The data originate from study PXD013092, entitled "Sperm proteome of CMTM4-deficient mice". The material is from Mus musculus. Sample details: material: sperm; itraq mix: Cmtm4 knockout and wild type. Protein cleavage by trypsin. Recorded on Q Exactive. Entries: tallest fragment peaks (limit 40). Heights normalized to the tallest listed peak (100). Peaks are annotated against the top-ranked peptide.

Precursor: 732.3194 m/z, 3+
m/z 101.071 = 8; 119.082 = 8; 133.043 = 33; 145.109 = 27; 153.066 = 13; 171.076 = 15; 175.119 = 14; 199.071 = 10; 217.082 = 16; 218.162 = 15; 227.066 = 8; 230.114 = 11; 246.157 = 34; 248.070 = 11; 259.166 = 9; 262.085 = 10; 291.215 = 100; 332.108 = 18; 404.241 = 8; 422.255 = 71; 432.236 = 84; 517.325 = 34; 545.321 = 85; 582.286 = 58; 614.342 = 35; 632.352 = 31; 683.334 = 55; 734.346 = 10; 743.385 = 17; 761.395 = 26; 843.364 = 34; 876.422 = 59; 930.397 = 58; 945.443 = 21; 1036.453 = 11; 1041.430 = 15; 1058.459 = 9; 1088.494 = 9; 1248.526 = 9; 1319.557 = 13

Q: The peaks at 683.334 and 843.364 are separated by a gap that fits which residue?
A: The gap amounts to 160.030; the matching residue is cysteine (C) with carbamidomethylation at residue mass 160.031.

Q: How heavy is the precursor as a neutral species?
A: 2193.936 Da, obtained as 3 × (m/z − 1.00728).

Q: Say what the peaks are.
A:
mz,ion
291.215,y1 +K[iTRAQ4plex]
422.255,y2 +M
582.286,y3 +C[Carbamidomethyl]
683.334,y4 +T
843.364,y5 +C[Carbamidomethyl]
930.397,y6 +S
1058.459,y7 +Q
246.157,b1 +[iTRAQ4plex]-T
432.236,b2 +W
545.321,b3 +I
632.352,b4 +S
761.395,b5 +E
876.422,b6 +D
1036.453,b7 +C[Carbamidomethyl]
1041.430,y7-NH3
614.342,b4-H2O
743.385,b5-H2O
1248.526,b9-NH3
218.162,a1
404.241,a2
517.325,a3
199.071,int(SE-H2O)
217.082,int(SE)
230.114,int(TQ)
248.070,int(SC[Carbamidomethyl])
262.085,int(C[Carbamidomethyl]T)
332.108,int(SED)
101.071,imm(Q)
133.043,imm(C(cam))
145.109,tag ion

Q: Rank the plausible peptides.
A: [iTRAQ4plex]-TWISEDC[Carbamidomethyl]TQSC[Carbamidomethyl]TC[Carbamidomethyl]MK[iTRAQ4plex] (confidence 0.99)

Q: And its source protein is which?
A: Zonadhesin (Zan, O88799), residues 2413 to 2427 (not unique: other genes encoding it, 1).

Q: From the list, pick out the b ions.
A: b1, b2, b3, b4, b5, b6 and b7.

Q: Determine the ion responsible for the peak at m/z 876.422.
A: Ion b6 is the peak at m/z 876.422: the first 6 residues (TWISED), charge 1+.